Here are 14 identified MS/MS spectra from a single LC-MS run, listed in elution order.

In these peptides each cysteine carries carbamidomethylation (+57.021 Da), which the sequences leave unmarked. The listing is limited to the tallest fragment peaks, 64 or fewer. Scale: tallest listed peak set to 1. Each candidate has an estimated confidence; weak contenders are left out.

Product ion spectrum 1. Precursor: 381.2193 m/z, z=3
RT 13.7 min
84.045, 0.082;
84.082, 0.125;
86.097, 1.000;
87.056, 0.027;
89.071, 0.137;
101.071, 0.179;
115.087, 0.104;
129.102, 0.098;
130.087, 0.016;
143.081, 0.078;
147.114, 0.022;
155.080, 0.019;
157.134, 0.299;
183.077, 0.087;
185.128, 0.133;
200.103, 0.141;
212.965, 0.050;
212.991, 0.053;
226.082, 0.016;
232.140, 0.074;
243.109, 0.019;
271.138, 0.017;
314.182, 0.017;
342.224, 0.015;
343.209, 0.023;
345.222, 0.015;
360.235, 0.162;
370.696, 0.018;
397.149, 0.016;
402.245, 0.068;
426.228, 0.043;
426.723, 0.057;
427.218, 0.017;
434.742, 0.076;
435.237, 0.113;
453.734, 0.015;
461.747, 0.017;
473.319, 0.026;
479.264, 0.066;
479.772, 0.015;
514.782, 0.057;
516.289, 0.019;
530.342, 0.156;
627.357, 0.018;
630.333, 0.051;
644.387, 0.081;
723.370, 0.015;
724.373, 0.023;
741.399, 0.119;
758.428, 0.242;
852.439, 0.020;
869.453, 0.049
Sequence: LAAQNNGIGRK (99%)
Intensity explained: 79%
Assignments: 86.097 is immonium L/I; 157.134 is a_2; 758.428 is y_7; 101.071 is immonium Q; 360.235 is y_3; 530.342 is y_5; 200.103 is AQ internal; 185.128 is b_2; 84.082 is immonium K-NH3; 741.399 is y_7-NH3; 435.237 is y_8-NH3^2+; 115.087 is AA-CO internal; 129.102 is y_1-H2O; 84.045 is immonium Q-NH3; 644.387 is y_6; 143.081 is AA internal; 479.264 is y_9^2+; 514.782 is y_10^2+; 869.453 is y_8-NH3; 87.056 is immonium N; 473.319 is y_4; 343.209 is y_3-NH3; 147.114 is y_1; 243.109 is QN internal; 627.357 is y_6-NH3; 271.138 is AAQ internal; 314.182 is y_6-NH3^2+; 130.087 is y_1-NH3; 342.224 is y_3-H2O

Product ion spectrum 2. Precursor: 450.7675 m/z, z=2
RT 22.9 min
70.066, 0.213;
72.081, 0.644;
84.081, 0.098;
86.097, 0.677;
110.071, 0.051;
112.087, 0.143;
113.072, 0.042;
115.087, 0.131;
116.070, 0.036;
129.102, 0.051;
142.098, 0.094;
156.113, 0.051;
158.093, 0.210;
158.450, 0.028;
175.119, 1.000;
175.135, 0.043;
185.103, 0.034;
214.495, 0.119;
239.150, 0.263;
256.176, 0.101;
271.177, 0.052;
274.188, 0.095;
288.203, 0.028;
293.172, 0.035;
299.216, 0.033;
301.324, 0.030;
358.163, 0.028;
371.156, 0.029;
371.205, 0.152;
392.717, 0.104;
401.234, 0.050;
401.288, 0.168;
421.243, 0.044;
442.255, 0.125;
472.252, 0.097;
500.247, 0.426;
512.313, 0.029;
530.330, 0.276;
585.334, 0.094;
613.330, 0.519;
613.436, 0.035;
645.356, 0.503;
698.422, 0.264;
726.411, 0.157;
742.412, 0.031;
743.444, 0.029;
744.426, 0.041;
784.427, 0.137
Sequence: VRDELIR (99%)
Intensity explained: 82%; Species: Dreissena polymorpha
Assignments: 175.119 is y_1; 86.097 is immonium L/I; 72.081 is immonium V; 613.330 is b_5; 645.356 is y_5; 500.247 is b_4; 530.330 is y_4; 698.422 is a_6; 239.150 is b_2-NH3; 158.093 is y_1-NH3; 401.288 is y_3; 726.411 is b_6; 371.205 is b_3; 112.087 is immonium R-NH3; 784.427 is y_6-NH3; 442.255 is precursor-NH3^2+; 392.717 is y_6-NH3^2+; 256.176 is b_2; 472.252 is a_4; 585.334 is a_5; 271.177 is y_2-NH3; 401.234 is y_6^2+; 512.313 is y_4-H2O; 358.163 is DEL internal; 288.203 is y_2

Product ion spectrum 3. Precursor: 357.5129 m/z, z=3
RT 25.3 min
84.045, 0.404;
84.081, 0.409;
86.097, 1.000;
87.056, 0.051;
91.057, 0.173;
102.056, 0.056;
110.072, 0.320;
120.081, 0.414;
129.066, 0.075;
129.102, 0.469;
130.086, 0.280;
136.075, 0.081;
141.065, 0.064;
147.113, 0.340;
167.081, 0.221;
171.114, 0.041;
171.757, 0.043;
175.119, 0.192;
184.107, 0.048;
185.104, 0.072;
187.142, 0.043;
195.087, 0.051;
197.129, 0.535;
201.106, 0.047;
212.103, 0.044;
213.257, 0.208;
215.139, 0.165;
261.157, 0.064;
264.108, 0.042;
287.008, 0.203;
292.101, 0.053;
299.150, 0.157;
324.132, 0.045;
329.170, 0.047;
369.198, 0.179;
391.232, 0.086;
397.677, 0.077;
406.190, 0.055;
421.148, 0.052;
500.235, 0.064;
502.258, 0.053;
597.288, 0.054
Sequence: QMLTPMHGR (95%)
Intensity explained: 35%; Species: Dreissena polymorpha
Assignments: 86.097 is immonium L/I; 84.045 is immonium Q-NH3; 110.072 is immonium H; 175.119 is y_1; 369.198 is y_3; 299.150 is y_5^2+; 185.104 is y_3^2+; 500.235 is y_4; 597.288 is y_5

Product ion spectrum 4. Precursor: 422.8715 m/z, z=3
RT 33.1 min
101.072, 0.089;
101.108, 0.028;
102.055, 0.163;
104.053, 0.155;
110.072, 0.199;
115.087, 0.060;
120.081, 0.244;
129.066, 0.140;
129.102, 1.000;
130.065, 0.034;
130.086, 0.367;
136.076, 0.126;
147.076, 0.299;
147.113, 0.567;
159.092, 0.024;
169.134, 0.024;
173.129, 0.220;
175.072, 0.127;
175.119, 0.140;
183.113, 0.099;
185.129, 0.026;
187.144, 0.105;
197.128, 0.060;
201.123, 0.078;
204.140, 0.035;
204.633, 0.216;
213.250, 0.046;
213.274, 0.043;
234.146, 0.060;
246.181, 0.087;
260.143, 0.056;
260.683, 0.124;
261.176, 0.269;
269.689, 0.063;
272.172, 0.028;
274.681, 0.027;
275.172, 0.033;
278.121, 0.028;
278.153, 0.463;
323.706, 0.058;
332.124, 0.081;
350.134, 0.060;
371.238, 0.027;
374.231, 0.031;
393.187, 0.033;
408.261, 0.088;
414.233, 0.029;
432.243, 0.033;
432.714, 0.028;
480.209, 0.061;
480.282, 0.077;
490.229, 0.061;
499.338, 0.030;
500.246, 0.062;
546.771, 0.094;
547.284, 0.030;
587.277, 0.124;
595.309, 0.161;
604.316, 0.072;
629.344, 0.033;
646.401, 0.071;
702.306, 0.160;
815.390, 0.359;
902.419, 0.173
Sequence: SSIDRDISDMK (99%)
Intensity explained: 42%; Species: Dreissena polymorpha
Assignments: 129.102 is y_1-H2O; 147.113 is y_1; 278.153 is y_2; 130.086 is y_1-NH3; 147.076 is a_2; 104.053 is immonium M; 175.072 is b_2; 546.771 is y_9^2+; 500.246 is IDRD internal; 480.209 is y_4; 490.229 is y_8^2+; 260.143 is y_2-H2O; 101.108 is immonium K; 432.714 is y_7^2+

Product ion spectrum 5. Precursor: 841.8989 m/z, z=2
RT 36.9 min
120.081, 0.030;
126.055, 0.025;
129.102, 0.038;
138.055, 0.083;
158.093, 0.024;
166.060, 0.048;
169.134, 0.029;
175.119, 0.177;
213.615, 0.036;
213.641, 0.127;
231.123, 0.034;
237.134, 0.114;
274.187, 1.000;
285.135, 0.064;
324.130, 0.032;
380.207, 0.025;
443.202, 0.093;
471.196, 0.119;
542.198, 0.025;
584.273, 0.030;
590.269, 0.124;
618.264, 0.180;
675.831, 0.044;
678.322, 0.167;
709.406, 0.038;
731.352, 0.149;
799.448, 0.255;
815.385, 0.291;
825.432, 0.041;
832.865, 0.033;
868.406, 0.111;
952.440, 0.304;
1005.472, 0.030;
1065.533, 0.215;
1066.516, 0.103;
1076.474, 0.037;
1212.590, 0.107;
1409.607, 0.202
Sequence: FGEHFLHHGTMDVR (99%)
Intensity explained: 75%; Species: Dreissena polymorpha
Assignments: 274.187 is y_2; 952.440 is y_8; 815.385 is y_7; 1065.533 is y_9; 1409.607 is b_12; 618.264 is b_5; 175.119 is y_1; 678.322 is y_6; 731.352 is b_6; 590.269 is a_5; 471.196 is b_4; 868.406 is b_7; 1212.590 is y_10; 443.202 is a_4; 285.135 is HF internal; 324.130 is GEH internal; 1005.472 is b_8; 120.081 is immonium F; 158.093 is y_1-NH3

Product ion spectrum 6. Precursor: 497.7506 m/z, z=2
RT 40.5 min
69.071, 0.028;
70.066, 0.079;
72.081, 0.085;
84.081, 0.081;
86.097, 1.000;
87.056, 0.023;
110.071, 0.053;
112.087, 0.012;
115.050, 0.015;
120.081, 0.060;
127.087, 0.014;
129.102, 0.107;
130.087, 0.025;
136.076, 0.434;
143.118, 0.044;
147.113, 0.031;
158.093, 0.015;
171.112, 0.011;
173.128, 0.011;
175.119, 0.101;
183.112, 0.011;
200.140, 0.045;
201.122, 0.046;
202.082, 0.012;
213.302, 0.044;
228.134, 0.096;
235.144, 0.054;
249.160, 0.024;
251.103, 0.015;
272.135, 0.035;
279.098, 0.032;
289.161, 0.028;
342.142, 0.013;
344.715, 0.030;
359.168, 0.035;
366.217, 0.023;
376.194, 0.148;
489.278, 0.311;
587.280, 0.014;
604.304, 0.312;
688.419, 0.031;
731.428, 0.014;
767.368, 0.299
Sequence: GGIYDISNR (99%)
Intensity explained: 80%; Species: Dreissena polymorpha
Assignments: 86.097 is immonium L/I; 136.076 is immonium Y; 604.304 is y_5; 489.278 is y_4; 767.368 is y_6; 376.194 is y_3; 175.119 is y_1; 228.134 is b_3; 201.122 is IS internal; 200.140 is a_3; 143.118 is GI-CO internal; 272.135 is y_2-NH3; 359.168 is y_3-NH3; 279.098 is YD internal; 289.161 is y_2; 87.056 is a_2; 158.093 is y_1-NH3; 251.103 is YD-CO internal; 115.050 is b_2; 587.280 is y_5-NH3; 202.082 is SN internal; 112.087 is immonium R-NH3; 183.112 is IS-H2O internal; 173.128 is IS-CO internal; 171.112 is GI internal

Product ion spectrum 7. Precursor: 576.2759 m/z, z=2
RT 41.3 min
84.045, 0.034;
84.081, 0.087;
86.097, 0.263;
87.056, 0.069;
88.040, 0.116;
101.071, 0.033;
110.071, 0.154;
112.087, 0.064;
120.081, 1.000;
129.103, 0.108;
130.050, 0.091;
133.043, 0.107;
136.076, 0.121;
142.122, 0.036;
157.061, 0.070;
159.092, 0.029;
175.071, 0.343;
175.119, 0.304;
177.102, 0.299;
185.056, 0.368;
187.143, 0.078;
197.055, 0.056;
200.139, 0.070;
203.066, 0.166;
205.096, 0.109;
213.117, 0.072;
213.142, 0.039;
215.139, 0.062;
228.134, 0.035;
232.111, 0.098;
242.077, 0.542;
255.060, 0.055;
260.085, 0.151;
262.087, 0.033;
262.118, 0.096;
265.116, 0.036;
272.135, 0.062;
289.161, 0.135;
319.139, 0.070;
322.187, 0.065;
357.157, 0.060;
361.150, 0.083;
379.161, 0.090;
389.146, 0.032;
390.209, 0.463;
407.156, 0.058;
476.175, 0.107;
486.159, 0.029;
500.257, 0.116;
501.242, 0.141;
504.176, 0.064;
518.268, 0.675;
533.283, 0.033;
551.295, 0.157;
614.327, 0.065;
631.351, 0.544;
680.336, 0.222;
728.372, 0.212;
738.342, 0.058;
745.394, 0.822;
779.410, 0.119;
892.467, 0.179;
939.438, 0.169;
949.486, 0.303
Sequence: DSGFNLQTNR (99%)
Intensity explained: 77%; Species: Dreissena polymorpha
Assignments: 120.081 is immonium F; 745.394 is y_6; 518.268 is y_4; 631.351 is y_5; 242.077 is b_3-H2O; 390.209 is y_3; 185.056 is b_2-H2O; 175.071 is a_2; 175.119 is y_1; 949.486 is y_8; 177.102 is GF-CO internal; 86.097 is immonium L/I; 728.372 is y_6-NH3; 892.467 is y_7; 203.066 is b_2; 260.085 is b_3; 501.242 is y_4-NH3; 289.161 is y_2; 500.257 is y_4-H2O; 88.040 is a_1; 205.096 is GF internal; 262.118 is FN internal; 379.161 is a_4; 200.139 is NL-CO internal; 319.139 is GFN internal; 87.056 is immonium N; 614.327 is y_5-NH3; 504.176 is b_5-NH3; 112.087 is immonium R-NH3; 272.135 is y_2-NH3; 407.156 is b_4; 228.134 is NL internal; 84.045 is immonium Q-NH3; 101.071 is immonium Q; 389.146 is b_4-H2O

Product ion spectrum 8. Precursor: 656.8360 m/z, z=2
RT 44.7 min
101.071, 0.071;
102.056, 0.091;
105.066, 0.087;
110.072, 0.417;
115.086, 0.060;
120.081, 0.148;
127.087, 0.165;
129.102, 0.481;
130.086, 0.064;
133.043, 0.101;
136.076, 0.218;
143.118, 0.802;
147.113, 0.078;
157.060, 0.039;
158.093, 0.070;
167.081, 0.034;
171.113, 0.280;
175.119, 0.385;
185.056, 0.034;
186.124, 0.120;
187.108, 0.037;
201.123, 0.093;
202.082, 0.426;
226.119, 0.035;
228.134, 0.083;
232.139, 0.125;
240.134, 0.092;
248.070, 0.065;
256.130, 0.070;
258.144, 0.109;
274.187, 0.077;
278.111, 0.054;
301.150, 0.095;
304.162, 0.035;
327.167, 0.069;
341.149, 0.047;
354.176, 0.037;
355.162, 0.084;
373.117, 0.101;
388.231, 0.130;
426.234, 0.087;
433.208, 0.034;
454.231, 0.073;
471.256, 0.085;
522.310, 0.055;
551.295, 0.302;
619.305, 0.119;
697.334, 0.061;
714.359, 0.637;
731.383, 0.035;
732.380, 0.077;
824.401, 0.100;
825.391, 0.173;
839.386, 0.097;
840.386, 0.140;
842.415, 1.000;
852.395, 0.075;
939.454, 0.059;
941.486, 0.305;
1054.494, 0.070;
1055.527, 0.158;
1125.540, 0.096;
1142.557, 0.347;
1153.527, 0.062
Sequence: GISNVQYYNVR (99%)
Intensity explained: 64%
Assignments: 842.415 is y_6; 143.118 is a_2; 714.359 is y_5; 202.082 is SN internal; 175.119 is y_1; 1142.557 is y_9; 941.486 is y_7; 551.295 is y_4; 171.113 is b_2; 136.076 is immonium Y; 825.391 is y_6-NH3; 1055.527 is y_8; 388.231 is y_3; 258.144 is b_3; 1125.540 is y_9-NH3; 301.150 is SNV internal; 201.123 is IS internal; 240.134 is b_3-H2O; 471.256 is b_5; 355.162 is b_4-NH3; 228.134 is VQ internal; 274.187 is y_2; 454.231 is b_5-NH3; 101.071 is immonium Q; 158.093 is y_1-NH3; 697.334 is y_5-NH3; 278.111 is YN internal; 354.176 is b_4-H2O

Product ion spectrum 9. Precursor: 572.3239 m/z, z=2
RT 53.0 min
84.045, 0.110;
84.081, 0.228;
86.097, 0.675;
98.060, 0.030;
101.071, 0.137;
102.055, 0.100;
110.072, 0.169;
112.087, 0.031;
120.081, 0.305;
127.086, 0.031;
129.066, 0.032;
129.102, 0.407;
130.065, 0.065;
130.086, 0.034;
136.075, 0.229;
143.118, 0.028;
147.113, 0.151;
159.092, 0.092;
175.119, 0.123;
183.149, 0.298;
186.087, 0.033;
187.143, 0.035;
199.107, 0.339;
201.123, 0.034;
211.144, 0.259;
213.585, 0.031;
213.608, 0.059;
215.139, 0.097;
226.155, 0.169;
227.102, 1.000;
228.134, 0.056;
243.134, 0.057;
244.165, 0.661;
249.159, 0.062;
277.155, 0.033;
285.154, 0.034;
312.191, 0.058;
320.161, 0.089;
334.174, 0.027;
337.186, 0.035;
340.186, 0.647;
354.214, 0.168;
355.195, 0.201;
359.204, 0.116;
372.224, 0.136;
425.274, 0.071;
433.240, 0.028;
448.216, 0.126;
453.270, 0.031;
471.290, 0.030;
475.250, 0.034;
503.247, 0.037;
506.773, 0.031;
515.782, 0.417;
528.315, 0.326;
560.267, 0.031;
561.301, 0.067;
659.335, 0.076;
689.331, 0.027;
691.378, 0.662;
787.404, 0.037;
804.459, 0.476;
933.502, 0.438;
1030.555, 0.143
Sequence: LPEIYGVQPK (99%)
Intensity explained: 87%; Species: Dreissena polymorpha
Assignments: 227.102 is PE internal; 86.097 is immonium L/I; 691.378 is y_6; 244.165 is y_2; 340.186 is b_3; 804.459 is y_7; 933.502 is y_8; 515.782 is y_9^2+; 129.102 is y_1-H2O; 199.107 is PE-CO internal; 528.315 is y_5; 183.149 is a_2; 211.144 is b_2; 136.075 is immonium Y; 84.081 is immonium K-NH3; 355.195 is y_3-NH3; 226.155 is y_2-H2O; 354.214 is y_3-H2O; 147.113 is y_1; 1030.555 is y_9; 101.071 is immonium Q; 372.224 is y_3; 448.216 is YGVQ internal; 84.045 is immonium E-H2O; 102.055 is immonium E; 215.139 is EI-CO internal; 320.161 is YGV internal; 659.335 is PEIYGV internal; 425.274 is a_4; 249.159 is IY-CO internal; 312.191 is a_3; 243.134 is EI internal; 228.134 is VQ internal; 503.247 is PEIY internal; 285.154 is GVQ internal; 130.086 is y_1-NH3; 277.155 is IY internal; 453.270 is b_4; 506.773 is y_9-H2O^2+; 560.267 is PEIYG internal; 471.290 is y_4; 334.174 is IYG internal

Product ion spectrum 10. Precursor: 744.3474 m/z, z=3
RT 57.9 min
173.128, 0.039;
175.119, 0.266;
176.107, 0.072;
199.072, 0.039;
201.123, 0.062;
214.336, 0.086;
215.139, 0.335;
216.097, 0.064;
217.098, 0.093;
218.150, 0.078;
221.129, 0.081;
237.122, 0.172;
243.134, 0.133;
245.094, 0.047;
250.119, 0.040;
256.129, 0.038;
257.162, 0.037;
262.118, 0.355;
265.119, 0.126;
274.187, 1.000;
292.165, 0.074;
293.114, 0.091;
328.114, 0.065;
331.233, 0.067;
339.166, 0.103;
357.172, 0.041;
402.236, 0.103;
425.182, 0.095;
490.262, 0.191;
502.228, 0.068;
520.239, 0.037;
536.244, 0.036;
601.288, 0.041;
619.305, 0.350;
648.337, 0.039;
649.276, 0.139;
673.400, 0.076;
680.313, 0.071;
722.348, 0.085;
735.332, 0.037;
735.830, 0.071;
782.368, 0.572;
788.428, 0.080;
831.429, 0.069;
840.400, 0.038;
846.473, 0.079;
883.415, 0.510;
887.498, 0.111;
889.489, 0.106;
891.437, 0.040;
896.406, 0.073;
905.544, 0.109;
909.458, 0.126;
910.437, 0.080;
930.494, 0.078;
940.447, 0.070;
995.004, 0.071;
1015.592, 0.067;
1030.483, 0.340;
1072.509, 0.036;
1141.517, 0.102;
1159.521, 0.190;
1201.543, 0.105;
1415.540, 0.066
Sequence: FNYKPGTTYEFTYETDVR (99%)
Intensity explained: 58%; Species: Dreissena polymorpha
Assignments: 274.187 is y_2; 782.368 is y_6; 883.415 is y_7; 262.118 is b_2; 619.305 is y_5; 1030.483 is y_8; 175.119 is y_1; 490.262 is y_4; 1159.521 is y_9; 237.122 is y_4-NH3^2+; 265.119 is TY internal; 1201.543 is b_10; 1141.517 is y_9-H2O; 425.182 is b_3; 293.114 is YE internal; 292.165 is YK internal; 245.094 is b_2-NH3; 891.437 is b_8-H2O; 256.129 is PGT internal; 257.162 is y_2-NH3; 520.239 is PGTTY internal; 1072.509 is b_9

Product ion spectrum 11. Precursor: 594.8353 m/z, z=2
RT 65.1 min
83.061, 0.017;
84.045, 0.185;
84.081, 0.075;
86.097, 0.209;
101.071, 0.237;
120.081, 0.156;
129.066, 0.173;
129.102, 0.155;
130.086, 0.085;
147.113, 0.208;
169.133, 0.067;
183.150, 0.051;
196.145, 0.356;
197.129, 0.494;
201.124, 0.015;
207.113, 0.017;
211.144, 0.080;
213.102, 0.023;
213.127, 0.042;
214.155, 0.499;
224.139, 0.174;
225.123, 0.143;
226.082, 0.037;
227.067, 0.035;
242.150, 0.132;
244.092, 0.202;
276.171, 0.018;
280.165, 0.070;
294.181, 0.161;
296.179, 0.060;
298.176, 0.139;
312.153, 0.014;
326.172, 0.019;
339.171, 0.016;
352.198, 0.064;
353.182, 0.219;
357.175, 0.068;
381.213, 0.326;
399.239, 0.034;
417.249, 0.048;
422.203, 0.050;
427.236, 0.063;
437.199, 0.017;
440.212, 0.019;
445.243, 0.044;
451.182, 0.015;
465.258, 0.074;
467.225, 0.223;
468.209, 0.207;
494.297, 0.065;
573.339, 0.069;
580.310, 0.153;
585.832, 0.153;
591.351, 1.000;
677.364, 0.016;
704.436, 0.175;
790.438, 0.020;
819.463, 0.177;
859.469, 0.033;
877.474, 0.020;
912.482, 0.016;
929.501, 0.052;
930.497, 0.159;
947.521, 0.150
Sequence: QIQDIPLSFK (99%)
Intensity explained: 80%; Species: Dreissena polymorpha
Assignments: 591.351 is y_5; 214.155 is a_2; 381.213 is y_3; 101.071 is a_1; 467.225 is b_4-H2O; 353.182 is b_3-NH3; 86.097 is immonium L/I; 147.113 is y_1; 468.209 is b_4-NH3; 244.092 is QD internal; 84.045 is immonium Q-NH3; 819.463 is y_7; 704.436 is y_6; 224.139 is b_2-H2O; 294.181 is y_2; 930.497 is y_8-NH3; 120.081 is immonium F; 129.102 is y_1-H2O; 580.310 is b_5-H2O; 585.832 is precursor-H2O^2+; 947.521 is y_8; 225.123 is b_2-NH3; 298.176 is PLS internal; 242.150 is b_2; 130.086 is y_1-NH3; 211.144 is IP internal; 84.081 is immonium K-NH3; 465.258 is y_8-H2O^2+; 280.165 is PLS-H2O internal; 573.339 is y_5-H2O; 357.175 is IQD internal; 494.297 is y_4; 352.198 is b_3-H2O; 296.179 is y_5^2+; 929.501 is y_8-H2O; 183.150 is IP-CO internal; 445.243 is PLSF internal; 877.474 is b_8-H2O; 326.172 is DIP internal; 276.171 is y_2-H2O; 677.364 is b_6-H2O; 201.124 is LS internal

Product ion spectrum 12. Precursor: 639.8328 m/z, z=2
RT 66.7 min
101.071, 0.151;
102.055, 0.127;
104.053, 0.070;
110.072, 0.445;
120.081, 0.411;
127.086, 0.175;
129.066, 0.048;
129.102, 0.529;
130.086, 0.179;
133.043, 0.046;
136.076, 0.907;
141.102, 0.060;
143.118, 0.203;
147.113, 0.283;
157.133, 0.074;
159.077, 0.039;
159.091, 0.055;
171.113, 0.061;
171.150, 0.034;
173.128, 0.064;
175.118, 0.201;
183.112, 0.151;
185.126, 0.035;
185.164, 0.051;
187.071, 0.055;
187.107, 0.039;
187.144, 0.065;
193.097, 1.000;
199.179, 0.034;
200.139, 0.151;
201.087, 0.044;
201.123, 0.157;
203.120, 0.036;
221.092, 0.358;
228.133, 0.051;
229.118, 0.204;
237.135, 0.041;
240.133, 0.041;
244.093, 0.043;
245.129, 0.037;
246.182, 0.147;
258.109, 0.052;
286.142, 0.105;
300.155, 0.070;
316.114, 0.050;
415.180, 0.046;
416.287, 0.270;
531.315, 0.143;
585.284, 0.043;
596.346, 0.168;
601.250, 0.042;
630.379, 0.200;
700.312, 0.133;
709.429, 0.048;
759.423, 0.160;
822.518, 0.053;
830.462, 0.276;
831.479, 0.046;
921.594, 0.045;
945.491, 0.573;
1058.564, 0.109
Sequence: GYIDAEVDGLVK (99%)
Intensity explained: 66%; Species: Dreissena polymorpha
Assignments: 193.097 is a_2; 136.076 is immonium Y; 945.491 is y_9; 129.102 is y_1-H2O; 221.092 is b_2; 147.113 is y_1; 830.462 is y_8; 416.287 is y_4; 229.118 is ID internal; 143.118 is GL-CO internal; 630.379 is y_6; 130.086 is y_1-NH3; 759.423 is y_7; 201.123 is ID-CO internal; 246.182 is y_2; 531.315 is y_5; 102.055 is immonium E; 1058.564 is y_10; 286.142 is DGL internal; 300.155 is IDA internal; 171.113 is GL internal; 187.071 is DA internal; 316.114 is DAE internal; 415.180 is DAEV internal; 201.087 is AE internal; 159.077 is DA-CO internal

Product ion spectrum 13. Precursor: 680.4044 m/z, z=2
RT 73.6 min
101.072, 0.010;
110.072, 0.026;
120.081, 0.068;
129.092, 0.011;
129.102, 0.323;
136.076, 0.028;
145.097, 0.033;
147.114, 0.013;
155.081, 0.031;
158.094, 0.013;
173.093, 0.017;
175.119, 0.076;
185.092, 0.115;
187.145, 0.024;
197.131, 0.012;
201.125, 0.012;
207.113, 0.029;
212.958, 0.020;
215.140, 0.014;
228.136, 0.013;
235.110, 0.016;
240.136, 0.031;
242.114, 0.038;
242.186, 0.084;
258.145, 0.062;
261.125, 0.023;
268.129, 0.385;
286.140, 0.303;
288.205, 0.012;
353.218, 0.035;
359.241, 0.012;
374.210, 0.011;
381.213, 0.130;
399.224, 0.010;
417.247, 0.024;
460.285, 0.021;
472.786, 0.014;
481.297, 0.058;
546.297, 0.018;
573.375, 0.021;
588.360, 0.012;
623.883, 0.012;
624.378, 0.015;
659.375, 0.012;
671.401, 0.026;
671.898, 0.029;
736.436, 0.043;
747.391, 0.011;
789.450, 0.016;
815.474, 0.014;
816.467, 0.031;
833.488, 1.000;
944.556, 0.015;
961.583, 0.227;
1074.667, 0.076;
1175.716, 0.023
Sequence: [+42.0106]-AATLKPYLTAIR (99%)
Intensity explained: 82%; Species: Dreissena polymorpha
Assignments: 833.488 is y_7; 268.129 is b_3-H2O; 286.140 is b_3; 961.583 is y_8; 381.213 is b_4-H2O; 185.092 is b_2; 242.186 is LK internal; 175.119 is y_1; 1074.667 is y_9; 258.145 is a_3; 481.297 is y_8^2+; 736.436 is y_6; 145.097 is AT-CO internal; 816.467 is y_7-NH3; 155.081 is AT-H2O internal; 671.898 is precursor-NH3^2+; 136.076 is immonium Y; 671.401 is precursor-H2O^2+; 187.145 is TL-CO internal; 417.247 is y_7^2+; 1175.716 is y_10; 261.125 is PY internal; 460.285 is y_4; 573.375 is y_5; 546.297 is PYLTA internal; 173.093 is AT internal; 944.556 is y_8-NH3; 624.378 is b_6; 472.786 is y_8-NH3^2+; 215.140 is TL internal; 815.474 is y_7-H2O; 158.094 is y_1-NH3; 359.241 is y_3; 623.883 is y_11^2+; 659.375 is PYLTAI internal; 588.360 is y_10^2+; 288.205 is y_2; 197.131 is TL-H2O internal; 374.210 is PYL internal; 399.224 is b_4

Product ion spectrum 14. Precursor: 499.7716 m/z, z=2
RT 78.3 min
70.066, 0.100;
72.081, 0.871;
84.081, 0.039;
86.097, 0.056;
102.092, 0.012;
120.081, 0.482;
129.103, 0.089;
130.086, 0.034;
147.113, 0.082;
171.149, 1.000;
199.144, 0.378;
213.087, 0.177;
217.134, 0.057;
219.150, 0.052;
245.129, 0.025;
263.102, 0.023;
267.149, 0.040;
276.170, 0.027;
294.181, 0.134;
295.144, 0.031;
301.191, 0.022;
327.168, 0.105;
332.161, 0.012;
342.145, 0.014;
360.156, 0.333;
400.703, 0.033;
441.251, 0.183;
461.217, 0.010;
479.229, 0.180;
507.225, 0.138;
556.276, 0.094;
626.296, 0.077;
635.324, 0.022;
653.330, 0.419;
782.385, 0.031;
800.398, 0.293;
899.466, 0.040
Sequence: VVFPDFFK (99%)
Intensity explained: 92%; Species: Dreissena polymorpha
Assignments: 171.149 is a_2; 72.081 is immonium V; 120.081 is immonium F; 653.330 is y_5; 199.144 is b_2; 360.156 is FPD internal; 800.398 is y_6; 441.251 is y_3; 213.087 is PD internal; 507.225 is FPDF internal; 294.181 is y_2; 327.168 is y_5^2+; 70.066 is immonium P; 556.276 is y_4; 129.103 is y_1-H2O; 147.113 is y_1; 217.134 is FP-CO internal; 899.466 is y_7; 267.149 is FF-CO internal; 84.081 is immonium K-NH3; 130.086 is y_1-NH3; 400.703 is y_6^2+; 782.385 is y_6-H2O; 295.144 is FF internal; 276.170 is y_2-H2O; 245.129 is FP internal; 263.102 is DF internal; 635.324 is y_5-H2O

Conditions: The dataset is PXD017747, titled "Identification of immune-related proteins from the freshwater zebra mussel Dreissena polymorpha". Species: Dreissena polymorpha. Proteins were cut into peptides with trypsin. The experiment used Q Exactive HF as its mass spectrometer.